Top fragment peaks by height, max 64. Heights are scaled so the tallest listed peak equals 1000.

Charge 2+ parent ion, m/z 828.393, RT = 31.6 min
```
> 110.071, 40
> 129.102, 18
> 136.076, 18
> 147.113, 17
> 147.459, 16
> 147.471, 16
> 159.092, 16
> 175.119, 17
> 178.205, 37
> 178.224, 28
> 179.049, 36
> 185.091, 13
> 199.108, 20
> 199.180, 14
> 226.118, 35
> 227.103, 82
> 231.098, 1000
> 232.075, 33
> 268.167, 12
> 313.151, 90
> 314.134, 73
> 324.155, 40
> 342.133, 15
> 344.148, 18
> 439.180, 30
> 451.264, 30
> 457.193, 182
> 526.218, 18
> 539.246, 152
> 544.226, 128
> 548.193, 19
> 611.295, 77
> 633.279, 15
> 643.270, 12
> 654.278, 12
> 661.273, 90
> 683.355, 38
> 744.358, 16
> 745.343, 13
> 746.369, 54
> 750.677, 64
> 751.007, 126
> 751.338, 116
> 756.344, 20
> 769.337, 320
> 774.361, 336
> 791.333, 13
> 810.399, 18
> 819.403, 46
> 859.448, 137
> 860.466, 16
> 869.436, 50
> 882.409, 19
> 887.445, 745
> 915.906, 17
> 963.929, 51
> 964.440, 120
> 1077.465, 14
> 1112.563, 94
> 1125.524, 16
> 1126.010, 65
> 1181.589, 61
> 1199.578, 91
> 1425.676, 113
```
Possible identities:
* LISHC[Carbamidomethyl]YIPQSPEPD, 0.99
Molecular formula: C73H110N18O24S
Calculated monoisotopic mass: 1654.7661 Da
Explained intensity: 81%
Cleavages seen: 7 of 13
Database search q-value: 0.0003
Fragment matches: imm H = 110.071, imm Y = 136.076, internal SP = 185.091, internal PE-CO = 199.108, a2 = 199.180, internal PQ = 226.118, internal PE = 227.103, y2 = 231.098, internal PQS = 313.151, internal SPE = 314.134, internal PEP = 324.155, y3-H2O = 342.133, y4-H2O = 439.180, b4 = 451.264, y4 = 457.193, y5-H2O = 526.218, internal PQSPE = 539.246, y5 = 544.226, internal SHC[Carbamidomethyl]Y = 548.193, b5 = 611.295, y6-H2O = 654.278, a6 = 746.369, y7-H2O = 751.338, b6-H2O = 756.344, y7 = 769.337, b6 = 774.361, a7 = 859.448, a7 iso1 = 860.466, b7-H2O = 869.436, y8 = 882.409, b7 = 887.445, b9 = 1112.563, b10-H2O = 1181.589, b10 = 1199.578, b12 = 1425.676

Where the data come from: Conditions of this sample: run type: standard; material: synthetic tryptic peptide pool. Mass spectrometer: Orbitrap Fusion ETD. Fragmentation method: HCD. Sample: chemically synthesised peptides.